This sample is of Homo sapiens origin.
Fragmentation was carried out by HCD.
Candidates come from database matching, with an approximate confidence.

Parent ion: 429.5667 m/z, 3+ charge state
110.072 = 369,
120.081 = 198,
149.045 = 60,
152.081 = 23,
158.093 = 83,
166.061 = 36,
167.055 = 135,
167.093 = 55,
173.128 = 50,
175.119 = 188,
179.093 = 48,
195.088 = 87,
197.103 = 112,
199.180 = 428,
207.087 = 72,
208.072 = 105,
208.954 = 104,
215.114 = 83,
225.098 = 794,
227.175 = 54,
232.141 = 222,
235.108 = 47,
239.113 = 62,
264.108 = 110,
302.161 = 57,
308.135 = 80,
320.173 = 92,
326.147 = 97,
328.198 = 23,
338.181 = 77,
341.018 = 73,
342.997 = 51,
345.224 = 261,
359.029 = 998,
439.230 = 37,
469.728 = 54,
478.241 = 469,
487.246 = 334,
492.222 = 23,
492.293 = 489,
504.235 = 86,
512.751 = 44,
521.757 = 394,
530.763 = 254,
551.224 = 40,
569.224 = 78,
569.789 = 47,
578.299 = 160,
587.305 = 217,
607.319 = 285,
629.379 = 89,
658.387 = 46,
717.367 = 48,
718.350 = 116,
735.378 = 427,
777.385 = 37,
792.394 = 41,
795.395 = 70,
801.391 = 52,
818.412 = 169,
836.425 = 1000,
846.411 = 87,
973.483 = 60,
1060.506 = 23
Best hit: LLSHTQDFLGR
Probability correct: 99%
Molecular formula: C57H91N17O17
Monoisotopic mass: 1285.6779 Da
Share of listed intensity explained: 74%
Bonds covered: 10 of 10
Neutral mass: 1285.678 Da
Residues the ladder does not order: none
Interpreted peaks: 110.072 immonium H | 120.081 immonium F | 158.093 y1-NH3 | 175.119 y1 | 197.103 int SH-CO | 199.180 a2 | 207.087 int SH-H2O | 215.114 y2-NH3 | 225.098 int SH | 227.175 b2 | 232.141 y2 | 239.113 int HT | 308.135 int SHT-H2O | 320.173 int LSH-H2O | 326.147 int SHT | 328.198 y3-NH3 | 338.181 int LSH | 345.224 y3 | 439.230 int LSHT | 478.241 y8-H2O^2 | 487.246 y8^2 | 492.293 y4 | 521.757 y9-H2O^2 | 530.763 y9^2 | 578.299 y10-H2O^2 | 587.305 y10^2 | 607.319 y5 | 717.367 y6-H2O | 718.350 y6-NH3 | 735.378 y6 | 777.385 b7-H2O | 795.395 b7 | 818.412 y7-H2O | 836.425 y7 | 973.483 y8